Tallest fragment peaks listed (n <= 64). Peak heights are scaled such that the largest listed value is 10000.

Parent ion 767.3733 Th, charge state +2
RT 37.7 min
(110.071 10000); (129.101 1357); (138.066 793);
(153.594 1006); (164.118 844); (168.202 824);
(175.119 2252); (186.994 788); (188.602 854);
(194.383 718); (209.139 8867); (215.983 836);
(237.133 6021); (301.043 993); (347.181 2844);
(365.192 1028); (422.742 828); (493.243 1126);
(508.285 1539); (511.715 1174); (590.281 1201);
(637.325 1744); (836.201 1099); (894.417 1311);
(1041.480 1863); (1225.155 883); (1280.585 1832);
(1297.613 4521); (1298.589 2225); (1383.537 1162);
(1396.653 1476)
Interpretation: HVQQFQEEGYLR
Confidence: almost certain, 99%
Modified residues: none
Calculated mass: 1532.7372 Da
Matched intensity: 70%
Cleavages seen: 7 of 11
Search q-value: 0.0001
Protein match: Isocitrate dehydrogenase [NADP] (idh, A0A0K2G8E9)
Species: Nitrospira moscoviensis
Neutral mass: 1532.732 Da
Annotated peaks: 110.071 -> imm H | 175.119 -> y1 | 209.139 -> a2 | 237.133 -> b2 | 347.181 -> b3-H2O | 365.192 -> b3 | 493.243 -> b4 | 508.285 -> y4 | 637.325 -> y5 | 894.417 -> y7 | 1041.480 -> y8 | 1280.585 -> y10-NH3 | 1297.613 -> y10

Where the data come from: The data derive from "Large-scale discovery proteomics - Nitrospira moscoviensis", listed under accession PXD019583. This sample is of Nitrospira moscoviensis origin. Experimental condition: run type: fraction series; strain: M-1; genome: NZ_CP011801.1; material: cells; medium: NOB mineral salts medium with nitrite; setting: membrane bioreactor, steady state; extract: soluble protein fraction, high pH reversed-phase fractionated; fraction: high pH fraction 4. The peptides result from digestion with trypsin. Run on Q Exactive.